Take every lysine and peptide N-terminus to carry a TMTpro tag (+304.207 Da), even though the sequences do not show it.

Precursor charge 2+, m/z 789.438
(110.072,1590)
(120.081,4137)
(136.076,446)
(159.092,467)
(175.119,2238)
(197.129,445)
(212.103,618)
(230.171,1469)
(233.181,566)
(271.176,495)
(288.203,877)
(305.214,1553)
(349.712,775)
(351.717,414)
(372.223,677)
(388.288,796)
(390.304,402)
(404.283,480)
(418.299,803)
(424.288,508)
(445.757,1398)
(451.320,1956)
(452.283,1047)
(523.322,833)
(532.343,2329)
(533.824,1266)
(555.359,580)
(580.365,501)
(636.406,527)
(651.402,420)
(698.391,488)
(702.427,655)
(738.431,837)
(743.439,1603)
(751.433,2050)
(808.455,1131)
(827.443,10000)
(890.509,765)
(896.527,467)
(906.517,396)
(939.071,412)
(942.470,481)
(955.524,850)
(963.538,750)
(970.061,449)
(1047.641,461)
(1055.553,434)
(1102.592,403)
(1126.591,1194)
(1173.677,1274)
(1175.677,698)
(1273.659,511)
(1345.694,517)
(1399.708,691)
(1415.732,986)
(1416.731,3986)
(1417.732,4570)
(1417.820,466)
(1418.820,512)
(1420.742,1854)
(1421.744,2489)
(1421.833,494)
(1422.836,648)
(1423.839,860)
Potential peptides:
1. FALDGFFSTIR | high, 99%
Modifications: only the fixed ones | Share of listed intensity explained: 39% | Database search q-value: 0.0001 | Protein: 11-beta-hydroxysteroid dehydrogenase 1 (Hsd11b1, P50172) | Location: 188-198 | Protein's organism: Mus musculus | Precursor neutral mass: 1576.861 Da
Ions assigned: F immonium at 120.081 | y1 at 175.119 | y2-NH3 at 271.176 | y2 at 288.203 | cleaved tag at 305.214 | y3-NH3 at 372.223 | a1 at 424.288 | b1 at 452.283 | b2 at 523.322 | b3 at 636.406 | b4 at 751.433 | b5 at 808.455 | y7 at 827.443 | y8 at 942.470 | b6 at 955.524 | y9 at 1055.553 | b7 at 1102.592 | y10 at 1126.591

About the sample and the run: In terms of species, the sample is from Mus musculus. Sample conditions: run type: fraction series; material: liver; fraction: 15. Protease used: trypsin. Acquired on Orbitrap Exploris 480 with HCD.